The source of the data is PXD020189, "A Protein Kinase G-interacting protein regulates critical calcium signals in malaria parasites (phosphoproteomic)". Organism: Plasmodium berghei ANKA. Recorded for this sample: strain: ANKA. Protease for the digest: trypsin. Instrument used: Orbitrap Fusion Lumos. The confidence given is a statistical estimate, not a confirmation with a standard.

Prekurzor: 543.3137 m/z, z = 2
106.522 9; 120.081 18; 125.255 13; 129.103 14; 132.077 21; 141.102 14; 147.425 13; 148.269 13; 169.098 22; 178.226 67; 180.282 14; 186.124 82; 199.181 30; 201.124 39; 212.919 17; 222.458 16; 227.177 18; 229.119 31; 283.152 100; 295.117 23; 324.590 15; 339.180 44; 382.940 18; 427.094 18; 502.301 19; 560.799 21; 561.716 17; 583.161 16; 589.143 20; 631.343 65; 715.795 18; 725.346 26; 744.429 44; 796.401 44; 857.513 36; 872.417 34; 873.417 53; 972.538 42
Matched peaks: y4 502.301 | y5 631.343 | y6 744.429 | y7 857.513 | y8 972.538 | b2 229.119 | y1-H2O 129.103 | a2 201.124
Sequence: IDLLENQIK, probability 90% or IEVLEQINK, probability 10%
Different peptides fit this precursor.
Mods: none
Monoisotopic mass: 1084.6128 Da
Explained intensity: 26%
Backbone bonds with an ion: 5 of 8
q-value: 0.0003
Observed mass: 1084.613 Da
Stretches of unproven order: N6-K9